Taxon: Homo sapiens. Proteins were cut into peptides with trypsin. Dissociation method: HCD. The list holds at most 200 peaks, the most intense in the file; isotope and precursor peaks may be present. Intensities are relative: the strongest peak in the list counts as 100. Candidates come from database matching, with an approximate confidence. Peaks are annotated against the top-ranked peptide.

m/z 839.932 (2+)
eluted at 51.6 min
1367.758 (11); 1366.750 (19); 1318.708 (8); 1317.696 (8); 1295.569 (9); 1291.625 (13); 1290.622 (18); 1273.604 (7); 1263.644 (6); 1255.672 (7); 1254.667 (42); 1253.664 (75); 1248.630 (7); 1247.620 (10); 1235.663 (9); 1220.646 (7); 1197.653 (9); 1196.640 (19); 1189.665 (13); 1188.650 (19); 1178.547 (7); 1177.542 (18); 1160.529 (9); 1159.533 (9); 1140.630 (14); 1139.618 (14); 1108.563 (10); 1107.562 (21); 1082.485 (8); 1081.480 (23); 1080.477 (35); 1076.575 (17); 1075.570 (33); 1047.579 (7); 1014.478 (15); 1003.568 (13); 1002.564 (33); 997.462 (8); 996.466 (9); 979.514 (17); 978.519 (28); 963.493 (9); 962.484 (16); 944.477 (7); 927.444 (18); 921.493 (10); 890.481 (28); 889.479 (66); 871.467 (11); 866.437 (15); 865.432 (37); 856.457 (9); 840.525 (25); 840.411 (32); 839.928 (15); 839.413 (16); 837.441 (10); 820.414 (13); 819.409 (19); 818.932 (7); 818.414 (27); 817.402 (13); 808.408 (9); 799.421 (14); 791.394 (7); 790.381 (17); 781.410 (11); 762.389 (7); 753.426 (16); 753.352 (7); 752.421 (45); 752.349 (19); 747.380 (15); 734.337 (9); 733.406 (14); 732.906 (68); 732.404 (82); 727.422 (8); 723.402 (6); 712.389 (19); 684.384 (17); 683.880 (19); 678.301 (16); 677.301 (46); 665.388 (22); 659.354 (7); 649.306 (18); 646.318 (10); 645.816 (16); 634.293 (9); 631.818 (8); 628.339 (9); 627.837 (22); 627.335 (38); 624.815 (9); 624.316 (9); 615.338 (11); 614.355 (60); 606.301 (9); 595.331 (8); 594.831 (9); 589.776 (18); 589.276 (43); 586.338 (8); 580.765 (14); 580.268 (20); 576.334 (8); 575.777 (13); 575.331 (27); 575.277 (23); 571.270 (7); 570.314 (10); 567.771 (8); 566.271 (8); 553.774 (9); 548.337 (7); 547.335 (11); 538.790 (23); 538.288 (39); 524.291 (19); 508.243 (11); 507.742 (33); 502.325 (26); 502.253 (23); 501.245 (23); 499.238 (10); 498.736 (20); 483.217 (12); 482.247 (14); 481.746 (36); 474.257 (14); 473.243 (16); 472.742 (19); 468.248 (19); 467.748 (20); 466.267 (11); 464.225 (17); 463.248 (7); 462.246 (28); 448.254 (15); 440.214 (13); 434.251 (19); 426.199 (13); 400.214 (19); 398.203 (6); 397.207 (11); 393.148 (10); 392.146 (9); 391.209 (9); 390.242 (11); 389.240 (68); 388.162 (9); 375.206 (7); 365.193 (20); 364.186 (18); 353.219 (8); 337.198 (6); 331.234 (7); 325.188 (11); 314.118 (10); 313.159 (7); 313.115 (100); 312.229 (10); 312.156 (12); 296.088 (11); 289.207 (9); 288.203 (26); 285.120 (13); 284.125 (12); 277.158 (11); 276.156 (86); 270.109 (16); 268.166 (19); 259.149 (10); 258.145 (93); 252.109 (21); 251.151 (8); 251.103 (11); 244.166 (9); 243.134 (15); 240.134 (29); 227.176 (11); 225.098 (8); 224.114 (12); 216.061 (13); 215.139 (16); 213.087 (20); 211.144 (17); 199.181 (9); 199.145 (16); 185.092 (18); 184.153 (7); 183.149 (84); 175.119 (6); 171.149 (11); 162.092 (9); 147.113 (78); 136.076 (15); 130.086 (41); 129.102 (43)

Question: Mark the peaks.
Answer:
y1 147.113
y2 276.156
y3 389.240
y4 502.325
y5 665.388
y6 752.421
y7 889.479
y8 1002.564
y9 1139.618
y9 2+ 570.314
y10 1196.640
y11 1253.664
y11 2+ 627.335
y12 1366.750
y12 2+ 683.880
y13 2+ 732.404
b2 216.061
b3 313.115
b4 426.199
b5 483.217
b7 677.301
b8 790.381
b9 927.444
b9 2+ 464.225
b10 1014.478
b10 2+ 507.742
b11 1177.542
b11 2+ 589.276
b12 1290.622
b12 2+ 645.816
y1-H2O 129.102
y1-NH3 130.086
y2-H2O 258.145
y7-H2O 871.467
y11-H2O 1235.663
y13-H2O 2+ 723.402
y14-NH3 2+ 781.410
b10-H2O 996.466
b10-H2O 2+ 498.736
b11-H2O 1159.533
b11-H2O 2+ 580.268
a3 285.120
a4 398.203
a7 649.306
a8 762.389
prec 2+ 839.928
int(PI-CO) 183.149
int(DP-CO) 185.092
int(LL-CO) 199.181
int(PI) 211.144
int(DP) 213.087
int(LE-CO) 215.139
int(HS) 225.098
int(LL) 227.176
int(LE) 243.134
int(SY) 251.103
int(HI) 251.151
int(GGH) 252.109
int(PIG) 268.166
int(PIGG) 325.188
int(SYL) 364.186
int(IGGH) 365.193
int(HSY) 388.162
int(YLL) 390.242
int(PIGGH) 462.246
int(IHSY) 501.245
int(PIGGHI) 575.331
immonium Y 136.076
int(PI-CO) M+1 184.153
y2-H2O M+1 259.149
y2 M+1 277.158
b3 M+1 314.118
int(PIGGH) M+1 463.248
b10-H2O 2+ M+1 499.238
b10 2+ M+1 508.243
int(PIGGHI) M+1 576.334
b11-H2O 2+ M+1 580.765
b11 2+ M+1 589.776
y11 2+ M+1 627.837
y11 2+ M+2 628.339
b12 2+ M+1 646.318
b7 M+1 678.301
y12 2+ M+1 684.384
y13 2+ M+1 732.906
y13 2+ M+2 733.406
y6 M+1 753.426
y7 M+1 890.481
b10-H2O M+1 997.462
y8 M+1 1003.568
y9 M+1 1140.630
b11-H2O M+1 1160.529
b11 M+1 1178.547
y10 M+1 1197.653
y11 M+1 1254.667
y11 M+2 1255.672
b12 M+1 1291.625
y12 M+1 1367.758

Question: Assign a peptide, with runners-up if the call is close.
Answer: [Carbamyl]-GDPIGGHIHSYLLEK - firm